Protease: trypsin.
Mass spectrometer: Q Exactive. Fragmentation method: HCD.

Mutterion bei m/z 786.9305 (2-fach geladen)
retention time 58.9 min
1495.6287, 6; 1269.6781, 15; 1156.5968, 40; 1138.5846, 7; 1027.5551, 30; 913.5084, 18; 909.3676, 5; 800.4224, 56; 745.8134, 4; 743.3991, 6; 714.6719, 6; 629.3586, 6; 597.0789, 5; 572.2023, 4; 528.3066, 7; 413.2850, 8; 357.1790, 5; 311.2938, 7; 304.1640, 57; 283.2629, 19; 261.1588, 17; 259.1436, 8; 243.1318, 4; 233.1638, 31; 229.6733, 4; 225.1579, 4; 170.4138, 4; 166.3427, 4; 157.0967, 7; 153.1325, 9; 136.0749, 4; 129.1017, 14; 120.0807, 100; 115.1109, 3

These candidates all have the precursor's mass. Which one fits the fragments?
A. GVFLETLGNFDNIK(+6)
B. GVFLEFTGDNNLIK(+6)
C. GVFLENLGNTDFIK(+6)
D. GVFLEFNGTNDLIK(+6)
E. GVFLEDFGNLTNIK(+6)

Candidate C.

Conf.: 0.90
Identified fragments: immonium F 120.0807, b3 304.1640, y7 800.4224, y10 1156.5968, int. FL-28 233.1638, y9 1027.5551, y8 913.5084, int. FL 261.1588, y11 1269.6781, a2 129.1017, y1 153.1325, y3 413.2850, y10-18 1138.5846, b2 157.0967, y4 528.3066, y5 629.3586, y6 743.3991, int. LEN 357.1790, int. LE 243.1318